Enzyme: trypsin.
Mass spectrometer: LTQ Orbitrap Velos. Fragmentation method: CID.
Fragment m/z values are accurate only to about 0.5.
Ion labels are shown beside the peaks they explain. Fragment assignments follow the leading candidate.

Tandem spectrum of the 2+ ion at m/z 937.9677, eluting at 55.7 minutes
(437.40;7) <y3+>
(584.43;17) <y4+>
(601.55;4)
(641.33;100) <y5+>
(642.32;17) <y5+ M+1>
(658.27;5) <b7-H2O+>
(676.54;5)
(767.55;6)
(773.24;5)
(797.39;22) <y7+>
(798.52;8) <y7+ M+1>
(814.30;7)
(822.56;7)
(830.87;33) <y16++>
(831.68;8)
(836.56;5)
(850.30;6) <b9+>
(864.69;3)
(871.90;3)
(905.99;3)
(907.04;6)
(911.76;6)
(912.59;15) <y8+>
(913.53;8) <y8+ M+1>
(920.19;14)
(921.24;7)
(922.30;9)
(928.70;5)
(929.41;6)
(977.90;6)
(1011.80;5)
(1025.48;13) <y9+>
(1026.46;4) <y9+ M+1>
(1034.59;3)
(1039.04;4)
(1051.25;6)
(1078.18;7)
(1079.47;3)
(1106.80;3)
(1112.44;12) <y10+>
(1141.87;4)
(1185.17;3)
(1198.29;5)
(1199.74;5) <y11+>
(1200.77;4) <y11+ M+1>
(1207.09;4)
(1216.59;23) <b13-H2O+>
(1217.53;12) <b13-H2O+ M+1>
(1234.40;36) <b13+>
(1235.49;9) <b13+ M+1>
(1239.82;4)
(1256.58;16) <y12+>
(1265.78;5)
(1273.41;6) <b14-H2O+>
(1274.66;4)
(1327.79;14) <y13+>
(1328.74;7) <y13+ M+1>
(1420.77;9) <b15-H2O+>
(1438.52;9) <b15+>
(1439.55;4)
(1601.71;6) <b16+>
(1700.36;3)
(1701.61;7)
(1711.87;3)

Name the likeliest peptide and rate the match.
TIFGEAGSSIDGVGFYVR [high, 99%]

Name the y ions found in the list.
y3, y4, y5, y7, y8, y9, y10, y11, y12, y13 and y16.

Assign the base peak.
Assignment for m/z 641.33: y5+, i.e. the last 5 residues (GFYVR), charge 1+.

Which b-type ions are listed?
b9, b13, b15 and b16.